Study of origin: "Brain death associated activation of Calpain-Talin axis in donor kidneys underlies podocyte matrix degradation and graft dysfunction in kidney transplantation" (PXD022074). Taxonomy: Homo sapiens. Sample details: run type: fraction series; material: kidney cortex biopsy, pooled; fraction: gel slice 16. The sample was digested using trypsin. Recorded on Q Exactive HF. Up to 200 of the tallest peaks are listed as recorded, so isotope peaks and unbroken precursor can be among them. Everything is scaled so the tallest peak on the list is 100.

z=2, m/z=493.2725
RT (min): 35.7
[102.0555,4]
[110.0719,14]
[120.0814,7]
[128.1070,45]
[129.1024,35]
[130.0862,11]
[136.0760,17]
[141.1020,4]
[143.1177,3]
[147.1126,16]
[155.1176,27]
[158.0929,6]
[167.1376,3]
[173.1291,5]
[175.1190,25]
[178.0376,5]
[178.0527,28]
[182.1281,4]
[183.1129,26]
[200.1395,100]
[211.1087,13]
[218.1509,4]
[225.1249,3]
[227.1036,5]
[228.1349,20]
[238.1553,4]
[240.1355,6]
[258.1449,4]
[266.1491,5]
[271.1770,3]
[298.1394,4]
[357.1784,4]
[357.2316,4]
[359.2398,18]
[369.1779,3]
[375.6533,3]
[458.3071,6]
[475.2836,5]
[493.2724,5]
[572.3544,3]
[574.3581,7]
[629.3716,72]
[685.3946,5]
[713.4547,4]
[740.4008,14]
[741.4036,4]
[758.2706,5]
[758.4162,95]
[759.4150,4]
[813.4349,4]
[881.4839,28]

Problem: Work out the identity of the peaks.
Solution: 175.1190 y1 +R, 359.2398 y3 +AL, 458.3071 y4 +V, 572.3544 y5 +N, 629.3716 y6 +G, 758.4162 y7 +E, 228.1349 b2 +NL, 357.1784 b3 +E, 158.0929 y1-NH3, 271.1770 y2-NH3, 740.4008 y7-H2O, 211.1087 b2-NH3, 200.1395 a2, 493.2724 parent 2+, 102.0555 imm(E), 741.4036 y7-H2O 13C, 759.4150 y7 13C

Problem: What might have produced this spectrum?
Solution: NLEGNVALR (confidence 90%)

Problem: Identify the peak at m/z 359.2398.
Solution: m/z 359.2398 is assigned as y3, that is, the last 3 residues (ALR), charge 1+.

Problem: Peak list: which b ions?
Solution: b2 and b3.

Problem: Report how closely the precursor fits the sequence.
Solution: Referenced to the computed m/z of 493.2749, the error is -4.9 ppm.